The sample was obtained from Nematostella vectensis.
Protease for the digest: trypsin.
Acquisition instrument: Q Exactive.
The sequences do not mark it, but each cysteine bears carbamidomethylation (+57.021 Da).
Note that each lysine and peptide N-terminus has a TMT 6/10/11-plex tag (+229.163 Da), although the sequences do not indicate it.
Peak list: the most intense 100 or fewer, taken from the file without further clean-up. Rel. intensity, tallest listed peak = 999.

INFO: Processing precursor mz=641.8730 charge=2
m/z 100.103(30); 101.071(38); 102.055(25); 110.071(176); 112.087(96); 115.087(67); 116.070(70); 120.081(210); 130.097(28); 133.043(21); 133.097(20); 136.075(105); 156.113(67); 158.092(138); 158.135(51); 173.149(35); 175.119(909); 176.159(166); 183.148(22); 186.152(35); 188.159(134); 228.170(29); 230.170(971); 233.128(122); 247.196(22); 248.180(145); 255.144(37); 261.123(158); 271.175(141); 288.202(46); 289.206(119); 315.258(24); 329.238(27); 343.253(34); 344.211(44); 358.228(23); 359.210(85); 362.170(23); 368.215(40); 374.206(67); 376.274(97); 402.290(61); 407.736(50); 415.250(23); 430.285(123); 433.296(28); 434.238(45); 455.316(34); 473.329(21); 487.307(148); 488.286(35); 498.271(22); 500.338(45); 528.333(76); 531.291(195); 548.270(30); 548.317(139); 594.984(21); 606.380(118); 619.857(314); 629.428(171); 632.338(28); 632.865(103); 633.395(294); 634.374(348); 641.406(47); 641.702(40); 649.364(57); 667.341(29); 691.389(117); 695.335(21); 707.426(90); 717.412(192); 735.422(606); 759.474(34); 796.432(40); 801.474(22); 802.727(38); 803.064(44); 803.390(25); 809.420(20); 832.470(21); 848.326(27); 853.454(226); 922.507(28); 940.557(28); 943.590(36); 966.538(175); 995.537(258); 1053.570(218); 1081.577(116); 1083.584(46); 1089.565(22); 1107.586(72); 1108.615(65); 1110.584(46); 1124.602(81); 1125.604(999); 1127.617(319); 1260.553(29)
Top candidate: SLGFTPYLR
Certainty: very high
Modified residues: only the fixed ones
Molecular formula: C58[13C]4H96N13[15N]O15
Bonds covered: 8 of 8
Protein: Vitellogenin (NEMVEDRAFT_v1g205229, A7S177)
Order not shown by the fragments: none
Peak labels: 112.087: R-NH3 immonium | 120.081: F immonium | 136.075: Y immonium | 158.092: y1-NH3+ | 175.119: y1+ | 230.170: whole tag | 271.175: y2-NH3+ | 288.202: y2+ | 289.206: a1+ | 362.170: int. TPY | 374.206: int. PYL | 402.290: a2+ | 430.285: b2+ | 434.238: y3-NH3+ | 487.307: b3+ | 531.291: y4-NH3+ | 548.317: y4+ | 606.380: a4+ | 632.338: y5-NH3+ | 632.865: prec-H2O++ | 634.374: b4+ | 649.364: y5+ | 707.426: a5+ | 717.412: b5-H2O+ | 735.422: b5+ | 796.432: y6+ | 832.470: b6+ | 853.454: y7+ | 966.538: y8+ | 995.537: b7+ | 1108.615: b8+